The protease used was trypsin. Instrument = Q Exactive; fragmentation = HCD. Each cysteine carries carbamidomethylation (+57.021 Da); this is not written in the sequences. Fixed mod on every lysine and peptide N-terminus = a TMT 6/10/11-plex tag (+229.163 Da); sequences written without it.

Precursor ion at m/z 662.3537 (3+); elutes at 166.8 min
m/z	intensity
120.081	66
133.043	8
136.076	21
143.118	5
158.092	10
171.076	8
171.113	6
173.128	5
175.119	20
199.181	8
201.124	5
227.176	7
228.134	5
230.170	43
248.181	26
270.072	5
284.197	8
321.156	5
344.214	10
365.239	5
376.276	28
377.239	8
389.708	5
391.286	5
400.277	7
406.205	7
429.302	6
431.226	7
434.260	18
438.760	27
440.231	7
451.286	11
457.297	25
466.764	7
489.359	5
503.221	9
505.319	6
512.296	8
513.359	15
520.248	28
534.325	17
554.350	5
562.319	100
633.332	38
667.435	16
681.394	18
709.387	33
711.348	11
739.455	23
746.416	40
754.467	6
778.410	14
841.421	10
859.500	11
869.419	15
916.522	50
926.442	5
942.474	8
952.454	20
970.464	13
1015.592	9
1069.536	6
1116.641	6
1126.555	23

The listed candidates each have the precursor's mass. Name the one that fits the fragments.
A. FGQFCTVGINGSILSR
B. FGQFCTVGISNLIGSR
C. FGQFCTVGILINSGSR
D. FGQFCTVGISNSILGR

Select C (FGQFCTVGILINSGSR). In terms of matched b and y ions, the counts are 14 for A, 14 for B, 17 for C and 14 for D.

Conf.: 0.99
Annotated peaks:
- b(3), 562.319
- immonium F, 120.081
- y(9), 916.522
- intact tag, 230.170
- y(7), 746.416
- y(6), 633.332
- b(4), 709.387
- y(5), 520.248
- b(8), 1126.555
- y(1), 175.119
- b(6)-H2O, 952.454
- a(4), 681.394
- b(2), 434.260
- a(3), 534.325
- b(5), 869.419
- b(6), 970.464
- y(8), 859.500
- a(5), 841.421
- y(1)-NH3, 158.092
- y(5)-NH3, 503.221
- y(10), 1015.592
- int(GIL), 284.197
- int(IL-CO), 199.181
- a(6), 942.474
- b(1), 377.239
- immonium C(cam), 133.043
- y(4), 406.205
- int(IL), 227.176
- b(7), 1069.536
- y(11), 1116.641
- int(GI), 171.113
- int(TV-CO), 173.128
- int(IN), 228.134
- int(GI-CO), 143.118
- int(TV), 201.124